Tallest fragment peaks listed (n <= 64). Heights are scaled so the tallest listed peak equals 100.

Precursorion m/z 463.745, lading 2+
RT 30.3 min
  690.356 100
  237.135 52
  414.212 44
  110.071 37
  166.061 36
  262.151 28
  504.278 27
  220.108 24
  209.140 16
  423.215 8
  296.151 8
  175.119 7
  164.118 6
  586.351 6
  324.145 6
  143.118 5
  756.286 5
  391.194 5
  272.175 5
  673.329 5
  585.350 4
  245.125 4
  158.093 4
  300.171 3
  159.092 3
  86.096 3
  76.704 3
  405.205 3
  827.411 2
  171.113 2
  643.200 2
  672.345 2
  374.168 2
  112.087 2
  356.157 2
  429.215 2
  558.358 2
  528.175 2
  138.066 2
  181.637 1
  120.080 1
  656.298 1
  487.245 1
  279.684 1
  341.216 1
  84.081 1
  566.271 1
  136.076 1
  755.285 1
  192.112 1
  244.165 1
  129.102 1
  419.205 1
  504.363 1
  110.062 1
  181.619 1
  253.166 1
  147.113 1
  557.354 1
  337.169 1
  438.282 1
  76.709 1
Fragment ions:
- 86.096: immonium L/I
- 110.071: immonium H
- 112.087: immonium R-NH3
- 158.093: y1-NH3
- 159.092: immonium W
- 175.119: y1
- 209.140: a2
- 237.135: b2
- 245.125: y2-NH3
- 262.151: y2
- 272.175: int(WL-CO)
- 296.151: int(HW-CO)
- 300.171: int(WL)
- 324.145: int(HW)
- 337.169: y5-NH3 2+
- 374.168: y3-NH3
- 391.194: y3
- 405.205: b3-H2O
- 414.212: y6 2+
- 423.215: b3
- 429.215: int(WLE)
- 504.278: y4
- 566.271: int(HWLE)
- 672.345: y5-H2O
- 673.329: y5-NH3
- 690.356: y5
- 827.411: y6
Proposed peptide: VHWLESR
Certainty: 99%
PTMs: none
Molecular formula: C42H63N13O11
Calculated mass: 925.4770 Da
Cleavages seen: 6 of 6
Specificity: one end was not made by the enzyme

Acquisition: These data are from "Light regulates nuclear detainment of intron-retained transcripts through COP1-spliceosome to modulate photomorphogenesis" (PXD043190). Sample: Arabidopsis thaliana. Enzymatic digestion was performed using trypsin. MS2 spectra: HCD, acquired on Orbitrap Fusion.